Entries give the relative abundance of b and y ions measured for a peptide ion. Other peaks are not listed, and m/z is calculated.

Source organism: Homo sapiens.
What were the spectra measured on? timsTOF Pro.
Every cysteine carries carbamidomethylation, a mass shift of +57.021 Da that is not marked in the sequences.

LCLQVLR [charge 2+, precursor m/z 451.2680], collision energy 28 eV
288.203 25 y2+
387.271 32 y3+
515.330 29 y4+
614.333 26 b5+
628.414 100 y5+
788.445 51 y6+

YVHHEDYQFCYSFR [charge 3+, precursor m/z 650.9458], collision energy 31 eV
322.187 66 y2+
391.167 89 b6++
409.219 30 y3+
504.224 75 y7++
536.728 79 b8++
572.283 53 y4+
610.262 76 b9++
666.299 45 b5+
732.313 100 y5+
781.326 31 b6+
844.849 71 y12++
879.382 53 y6+
944.390 23 b7+
1007.440 31 y7+
1072.448 46 b8+
1219.517 14 b9+

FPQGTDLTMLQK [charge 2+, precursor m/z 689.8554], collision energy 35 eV
388.255 100 y3+
620.344 81 y5+
733.428 98 y6+
759.367 65 b7+
860.415 68 b8+
991.455 76 b9+
1006.524 59 y9+
1104.539 65 b10+
1134.582 63 y10+

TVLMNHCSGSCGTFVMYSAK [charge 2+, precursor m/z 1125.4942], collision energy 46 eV
305.182 100 y3+
445.248 66 b4+
599.286 86 y5+
698.354 83 y6+
845.423 69 y7+
856.380 81 b7+
1554.639 96 y14+

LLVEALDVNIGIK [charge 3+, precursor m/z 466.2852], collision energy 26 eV
260.197 80 y2+
526.324 68 b5+
642.382 86 y12++
643.414 56 y6+
754.435 65 b7+
758.441 100 y7+
871.525 46 y8+

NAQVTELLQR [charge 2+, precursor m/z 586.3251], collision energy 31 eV
314.146 35 b3+
413.214 39 b4+
416.262 40 y3+
529.346 66 y4+
658.388 36 y5+
756.389 19 b7+
759.436 100 y6+
858.504 64 y7+
869.473 25 b8+
986.563 50 y8+
1057.600 27 y9+

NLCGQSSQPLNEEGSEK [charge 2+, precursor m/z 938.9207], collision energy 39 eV
388.165 68 b3+
420.209 69 y4+
445.186 90 b4+
549.251 100 y5+
573.245 67 b5+
660.277 48 b6+
678.294 59 y6+
747.309 76 b7+
792.337 89 y7+
875.368 47 b8+
1002.474 74 y9+
1130.532 80 y10+
1199.547 33 b11+
1217.564 55 y11+
1304.596 9 y12+
1432.655 49 y13+

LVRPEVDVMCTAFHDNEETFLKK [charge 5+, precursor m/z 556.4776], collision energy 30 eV
275.208 2 y2+
298.182 3 b5++
347.716 3 b6++
369.261 5 b3+
383.229 3 y6++
388.292 14 y3+
405.229 6 b7++
447.750 3 y7++
454.764 2 b8++
466.314 2 b4+
504.772 4 y8++
520.284 3 b9++
535.360 13 y4+
562.285 2 y9++
595.356 35 b5+
600.299 1 b10++
630.815 11 y10++
636.408 13 y5+
686.342 3 b12++
694.425 8 b6+
704.349 8 y11++
739.867 10 y12++
765.451 3 y6+
790.391 9 y13++
809.452 100 b7+
828.405 3 b14++
870.406 9 y14++
885.919 4 b15++
894.493 1 y7+
908.520 11 b8+
935.927 9 y15++
942.940 2 b16++
985.461 2 y16++
1007.461 3 b17++
1008.536 3 y8+
1039.560 3 b9+
1042.974 2 y17++
1071.983 3 b18++
1123.563 5 y9+
1196.041 2 b20++
1199.591 1 b10+
1205.556 1 y20++
1260.622 4 y10+
1407.690 1 y11+
1478.727 2 y12+
1518.744 2 b13+
1579.775 1 y13+

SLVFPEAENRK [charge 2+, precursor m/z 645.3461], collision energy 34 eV
300.192 72 b3+
447.260 32 b4+
544.313 67 b5+
546.299 27 y4+
617.337 45 y5+
746.379 52 y6+
843.432 100 y7+
990.500 66 y8+
1089.569 32 y9+

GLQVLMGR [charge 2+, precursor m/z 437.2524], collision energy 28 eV
232.140 63 y2+
363.181 100 y3+
476.265 45 y4+
575.333 22 y5+
703.392 47 y6+

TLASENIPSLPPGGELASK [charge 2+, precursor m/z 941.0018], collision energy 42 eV
286.176 68 b3+
305.182 96 y3+
616.294 96 b6+
729.378 84 b7+
826.430 99 b8+
855.457 100 y9+
913.463 29 b9+
968.541 59 y10+
1026.547 50 b10+
1152.626 75 y12+

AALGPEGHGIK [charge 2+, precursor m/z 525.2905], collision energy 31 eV
313.187 50 b4+
317.218 15 y3+
454.277 37 y4+
511.299 76 y5+
640.341 32 y6+
737.394 100 y7+
794.416 98 y8+
907.500 21 y9+